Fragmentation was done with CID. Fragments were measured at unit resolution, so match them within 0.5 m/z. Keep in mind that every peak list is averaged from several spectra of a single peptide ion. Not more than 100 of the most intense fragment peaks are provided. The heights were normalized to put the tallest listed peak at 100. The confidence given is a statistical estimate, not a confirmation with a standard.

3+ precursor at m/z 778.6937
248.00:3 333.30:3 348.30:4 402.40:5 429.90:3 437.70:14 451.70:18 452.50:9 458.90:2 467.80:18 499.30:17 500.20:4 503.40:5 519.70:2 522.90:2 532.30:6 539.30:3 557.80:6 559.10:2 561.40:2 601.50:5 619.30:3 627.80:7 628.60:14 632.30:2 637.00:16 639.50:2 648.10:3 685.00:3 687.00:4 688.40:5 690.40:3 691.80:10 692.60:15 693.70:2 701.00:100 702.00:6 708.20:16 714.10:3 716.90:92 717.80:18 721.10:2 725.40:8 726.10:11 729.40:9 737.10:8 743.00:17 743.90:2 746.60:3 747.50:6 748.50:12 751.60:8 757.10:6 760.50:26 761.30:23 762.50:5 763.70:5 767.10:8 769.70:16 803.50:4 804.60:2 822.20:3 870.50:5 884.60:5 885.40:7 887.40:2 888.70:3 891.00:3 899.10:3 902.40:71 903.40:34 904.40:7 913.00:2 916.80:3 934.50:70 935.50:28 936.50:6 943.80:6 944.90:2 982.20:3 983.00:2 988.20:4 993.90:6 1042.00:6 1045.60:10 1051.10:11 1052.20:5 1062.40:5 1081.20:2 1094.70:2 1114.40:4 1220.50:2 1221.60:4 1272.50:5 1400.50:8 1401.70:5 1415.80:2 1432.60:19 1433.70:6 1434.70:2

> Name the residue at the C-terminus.
Residue: lysine (K).

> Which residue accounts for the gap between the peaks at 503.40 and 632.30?
The residue matching the gap of 128.90 is glutamate (E), residue mass 129.04.

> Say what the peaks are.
{"y3": 333.30, "b8++": 451.70, "y8++ or b13+++": 467.80, "b4": 503.40, "b10++": 557.80, "y5": 561.40, "b5": 632.30, "b12++": 637.00, "y6": 690.40, "b13-H2O++": 691.80, "b13++": 701.00, "y13++": 716.90, "b6-NH3": 729.40, "b7": 803.50, "b7 isotope": 804.60, "b8-NH3": 885.40, "b8": 902.40, "b8 isotope": 903.40, "y8": 934.50, "y8 isotope": 935.50, "y9-NH3": 1045.60, "b19++": 1051.10, "y9": 1062.40, "b20++": 1094.70, "b10": 1114.40, "y11": 1220.50, "b12": 1272.50, "b13": 1400.50, "b13 isotope": 1401.70, "y13": 1432.60, "y13 isotope": 1433.70}

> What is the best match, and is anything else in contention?
HDLHENGVPDSAQPM[+15.9949]ELDVSK
Est. probability: 99%

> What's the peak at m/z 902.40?
At m/z 902.40 the ion is b8, which denotes the first 8 residues (HDLHENGV), charge 1+.